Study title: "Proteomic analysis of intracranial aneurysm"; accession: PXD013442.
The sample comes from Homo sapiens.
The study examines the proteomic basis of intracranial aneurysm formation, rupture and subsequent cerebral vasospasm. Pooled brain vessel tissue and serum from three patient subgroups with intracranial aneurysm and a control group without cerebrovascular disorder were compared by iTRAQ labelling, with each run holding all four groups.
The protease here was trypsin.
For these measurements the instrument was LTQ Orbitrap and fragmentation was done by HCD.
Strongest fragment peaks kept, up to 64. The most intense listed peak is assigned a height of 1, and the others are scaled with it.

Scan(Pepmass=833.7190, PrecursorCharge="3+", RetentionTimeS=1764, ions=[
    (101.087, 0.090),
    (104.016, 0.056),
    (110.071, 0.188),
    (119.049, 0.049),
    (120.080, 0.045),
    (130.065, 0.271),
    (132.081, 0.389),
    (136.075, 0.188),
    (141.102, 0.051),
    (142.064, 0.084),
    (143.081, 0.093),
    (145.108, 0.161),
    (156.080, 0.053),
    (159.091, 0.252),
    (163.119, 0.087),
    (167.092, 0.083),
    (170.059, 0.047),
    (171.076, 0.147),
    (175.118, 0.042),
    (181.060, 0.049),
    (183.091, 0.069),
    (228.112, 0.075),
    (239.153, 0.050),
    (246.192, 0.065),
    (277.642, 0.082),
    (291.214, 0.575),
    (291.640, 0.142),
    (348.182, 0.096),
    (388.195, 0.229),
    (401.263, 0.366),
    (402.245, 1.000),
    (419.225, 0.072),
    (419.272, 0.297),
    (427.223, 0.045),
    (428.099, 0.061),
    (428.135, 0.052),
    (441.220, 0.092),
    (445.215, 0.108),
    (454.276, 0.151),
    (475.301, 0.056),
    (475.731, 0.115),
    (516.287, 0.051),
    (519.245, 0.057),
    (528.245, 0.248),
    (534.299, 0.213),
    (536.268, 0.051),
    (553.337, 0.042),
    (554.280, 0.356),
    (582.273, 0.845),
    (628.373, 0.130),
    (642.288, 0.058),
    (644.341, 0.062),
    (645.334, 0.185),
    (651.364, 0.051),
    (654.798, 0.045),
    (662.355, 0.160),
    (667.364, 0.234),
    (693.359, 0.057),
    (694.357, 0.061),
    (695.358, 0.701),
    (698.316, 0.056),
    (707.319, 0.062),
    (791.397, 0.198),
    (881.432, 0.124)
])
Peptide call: [+144.1021]-QDGHLWC[+71.0371]STTSNYEQDQK[+144.1021]
Conf.: 0.90
Formula: C100[13C]6H159N29[15N]2O37S; Precursor mass error: -1.0 ppm; Order not fixed by the main ion series: Q1-D2, S8-Y13
Annotation: 291.21 [y1] | 419.27 [y2] | 534.30 [y3] | 662.36 [y4] | 791.40 [y5] | 388.20 [b2] | 445.22 [b3] | 582.27 [b4] | 291.64 [b4(2+)] | 695.36 [b5] | 348.18 [b5(2+)] | 881.43 [b6] | 441.22 [b6(2+)] | 528.25 [b7(2+)] | 401.26 [y2-H2O] | 402.25 [y2-NH3] | 516.29 [y3-H2O] | 644.34 [y4-H2O] | 645.33 [y4-NH3] | 707.32 [b11-H2O(2+)] | 554.28 [a4] | 667.36 [a5] | 110.07 [immonium H] | 136.08 [immonium Y] | 159.09 [immonium W] | 145.11 [cleaved tag]